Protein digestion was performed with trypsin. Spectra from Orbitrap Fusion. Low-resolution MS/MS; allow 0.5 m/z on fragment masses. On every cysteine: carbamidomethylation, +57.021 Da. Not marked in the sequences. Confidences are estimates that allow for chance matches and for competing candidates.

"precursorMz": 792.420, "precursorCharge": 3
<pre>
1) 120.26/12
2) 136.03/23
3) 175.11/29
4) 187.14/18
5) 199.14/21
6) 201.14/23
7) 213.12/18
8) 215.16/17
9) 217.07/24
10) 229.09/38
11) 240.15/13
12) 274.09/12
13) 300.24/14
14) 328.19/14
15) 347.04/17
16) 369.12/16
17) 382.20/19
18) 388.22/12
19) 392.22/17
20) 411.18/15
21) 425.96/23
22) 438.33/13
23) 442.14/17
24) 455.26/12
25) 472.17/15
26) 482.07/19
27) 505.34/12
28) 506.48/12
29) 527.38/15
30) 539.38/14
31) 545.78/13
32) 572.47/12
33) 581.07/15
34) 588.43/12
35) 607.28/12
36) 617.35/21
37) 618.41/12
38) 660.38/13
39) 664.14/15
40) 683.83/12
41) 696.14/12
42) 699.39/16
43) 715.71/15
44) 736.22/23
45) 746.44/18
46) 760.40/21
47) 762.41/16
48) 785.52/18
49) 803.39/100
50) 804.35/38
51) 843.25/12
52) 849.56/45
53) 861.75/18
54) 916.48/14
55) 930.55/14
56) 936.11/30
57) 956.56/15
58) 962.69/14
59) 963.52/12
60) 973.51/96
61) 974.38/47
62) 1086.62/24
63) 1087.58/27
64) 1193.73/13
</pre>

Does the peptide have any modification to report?
No.

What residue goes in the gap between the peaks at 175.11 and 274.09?
The gap amounts to 98.98; the matching residue is valine (V) at residue mass 99.07.

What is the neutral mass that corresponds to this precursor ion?
2374.238 Da, i.e. (m/z − 1.00728) × 3.

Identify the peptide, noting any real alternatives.
LSDAADYLLVEVLGLGEQTNVR - 99%

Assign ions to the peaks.
803.39 y_7, 973.51 y_9, 974.38 y_9 isotope, 849.56 b_8, 804.35 y_7 isotope, 175.11 y_1, 1086.62 y_10, 201.14 b_2, 136.03 imm. Y, 617.35 y_5, 746.44 y_6, 916.48 y_8, 274.09 y_2, 388.22 y_3

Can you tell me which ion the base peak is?
The peak at m/z 803.39 is y_7: the last 7 residues (GEQTNVR), charge 1+.